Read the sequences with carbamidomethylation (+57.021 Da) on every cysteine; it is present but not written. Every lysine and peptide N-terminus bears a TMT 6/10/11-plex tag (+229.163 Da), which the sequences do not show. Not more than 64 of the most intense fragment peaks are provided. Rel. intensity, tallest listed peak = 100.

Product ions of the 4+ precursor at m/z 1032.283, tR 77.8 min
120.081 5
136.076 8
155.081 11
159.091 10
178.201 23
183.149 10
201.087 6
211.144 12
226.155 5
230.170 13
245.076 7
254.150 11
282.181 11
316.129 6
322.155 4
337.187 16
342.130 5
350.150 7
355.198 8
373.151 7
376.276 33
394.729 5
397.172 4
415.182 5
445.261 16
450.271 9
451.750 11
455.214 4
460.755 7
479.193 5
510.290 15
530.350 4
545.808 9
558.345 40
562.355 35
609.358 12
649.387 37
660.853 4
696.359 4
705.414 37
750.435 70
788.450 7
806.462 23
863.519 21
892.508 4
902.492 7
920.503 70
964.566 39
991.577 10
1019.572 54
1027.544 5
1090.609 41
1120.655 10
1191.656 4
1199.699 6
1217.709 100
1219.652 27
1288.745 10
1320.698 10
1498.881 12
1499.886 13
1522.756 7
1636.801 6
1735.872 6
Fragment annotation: 376.276 y1 +K, 562.355 y2 +W, 649.387 y3 +S, 750.435 y4 +T, 863.519 y5 +I, 964.566 y6 +T, 1120.655 y8 +GV, 1217.709 y9 +P, 609.358 y9++, 1288.745 y10 +A, 1498.881 y12 +PL, 445.261 b2 +NT, 558.345 b3 +I, 705.414 b4 +F, 806.462 b5 +T, 920.503 b6 +N, 1019.572 b7 +V, 1090.609 b8 +A, 1219.652 b9 +E, 1320.698 b10 +T, 1522.756 b12 +SD, 1636.801 b14 +GG, 1735.872 b15 +V, 1199.699 y9-H2O, 788.450 b5-H2O, 902.492 b6-H2O, 530.350 a3, 892.508 a6, 991.577 a7, 1191.656 a9, 155.081 internal PG, 183.149 internal PL-CO, 201.087 internal AE, 211.144 internal PL, 245.076 internal DE, 254.150 internal PGV, 282.181 internal PLA, 316.129 internal WE, 322.155 internal YW-CO, 342.130 internal DEP, 350.150 internal YW, 355.198 internal PGVT, 373.151 internal WEG, 415.182 internal EGID, 455.214 internal IDEP, 479.193 internal YWE, 120.081 Imm-F, 136.076 Imm-Y, 159.091 Imm-W, 230.170 cleaved tag, 1499.886 y12 iso1
Peptide call: NTIFTNVAETSDGGVYWEGIDEPLAPGVTITSWK
Reliability: 0.99
Mods: only the fixed ones | Chemical formula: C182[13C]8H287N41[15N]2O59 | Monoisotopic mass: 4125.0988 Da | Matched intensity: 89% | Backbone bonds with an ion: 22 of 33 | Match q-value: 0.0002 | Source protein: Phosphoenolpyruvate carboxykinase, cytosolic [GTP] (Pck1, Q9Z2V4) | Residues: 354-387 | Stretches of unproven order: N1-T2, S11-D12, Y16-E22, P23-L24, G27-V28

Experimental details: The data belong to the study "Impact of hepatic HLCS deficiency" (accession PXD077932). The biological material was derived from Mus musculus. Proteins were digested with trypsin. The mass spectrometer used was Orbitrap Fusion Lumos, with HCD as the fragmentation method.